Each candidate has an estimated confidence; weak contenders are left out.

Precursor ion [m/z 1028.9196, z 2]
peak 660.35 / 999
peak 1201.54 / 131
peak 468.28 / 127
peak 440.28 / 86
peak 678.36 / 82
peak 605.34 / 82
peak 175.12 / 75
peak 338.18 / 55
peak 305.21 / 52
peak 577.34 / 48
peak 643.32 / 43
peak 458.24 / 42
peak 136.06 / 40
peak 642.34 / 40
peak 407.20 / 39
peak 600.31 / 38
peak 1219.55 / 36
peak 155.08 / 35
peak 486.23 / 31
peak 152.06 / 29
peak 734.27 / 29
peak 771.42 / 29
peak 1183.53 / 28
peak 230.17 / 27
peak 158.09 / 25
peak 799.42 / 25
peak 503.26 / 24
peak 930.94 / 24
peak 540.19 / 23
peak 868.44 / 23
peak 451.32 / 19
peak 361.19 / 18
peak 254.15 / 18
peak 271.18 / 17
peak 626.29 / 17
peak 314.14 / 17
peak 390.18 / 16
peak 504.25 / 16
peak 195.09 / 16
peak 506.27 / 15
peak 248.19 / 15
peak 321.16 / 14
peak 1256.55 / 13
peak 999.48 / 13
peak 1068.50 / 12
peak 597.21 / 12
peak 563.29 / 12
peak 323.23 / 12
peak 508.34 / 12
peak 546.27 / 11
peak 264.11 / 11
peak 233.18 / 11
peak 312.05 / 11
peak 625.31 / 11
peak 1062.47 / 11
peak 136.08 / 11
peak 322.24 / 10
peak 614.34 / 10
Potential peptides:
- (tmtpro)-YHGHS(ph)MSDPGVS(ph)YR (fairly confident, 85%)
- (tmtpro)-YHGHSMS(ph)DPGVS(ph)YR (doubtful, 10%)
Positional isomers that this scan does not fully resolve.
Mods: a TMTpro tag on the N-terminus, phosphorylation on S5 and phosphorylation on S12
Molecular formula: C76[13C]7H124N22[15N]2O31P2S
Theoretical neutral mass: 2055.8236 Da
Backbone bonds with an ion: 5 of 13
Protein: Pyruvate dehydrogenase E1 component subunit alpha, somatic form, mitochondrial (Pdha1, P35486)
Neutral mass: 2055.825 Da
Stretches of unproven order: G3-H4, S5-S12
Fragment annotation, taking the likeliest candidate: {"136.08": "Y immonium", "155.08": "int. PG", "158.09": "y1-NH3", "175.12": "y1", "195.09": "int. HG", "254.15": "int. PGV", "305.21": "intact tag", "321.16": "y2-NH3", "338.18": "y2", "407.20": "y3-H3PO4", "440.28": "a1", "468.28": "b1", "506.27": "y4-H3PO4", "563.29": "y5-H3PO4", "577.34": "a2", "605.34": "b2", "660.35": "y6-H3PO4", "771.42": "a4", "799.42": "b4", "868.44": "b5-H3PO4", "999.48": "b6-H3PO4", "1201.54": "b8-H3PO4"}

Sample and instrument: The sample originates from Mus musculus. The study looks for mechanisms of therapeutic escape in CRLF2-rearranged Ph-like acute lymphoblastic leukemia patient-derived xenografts treated in vivo with the JAK inhibitor ruxolitinib. Leukemia cells harvested at five treatment timepoints from two xenograft models were combined in one TMT16 phosphoproteomics pool. The pool was fractionated, and each run is one fraction. Experimental condition: run type: fraction series; material: leukemia cells from xenograft; health: CRLF2-rearranged Ph-like B-cell acute lymphoblastic leukemia; treatment: ruxolitinib in vivo; extract: TiO2 phosphopeptide enrichment; mixed channels: ruxolitinib 0, 3, 7, 28, 56 days in two xenograft models; fraction: 6. For digestion, trypsin was used. For these measurements the instrument was Q Exactive HF and fragmentation was done by HCD.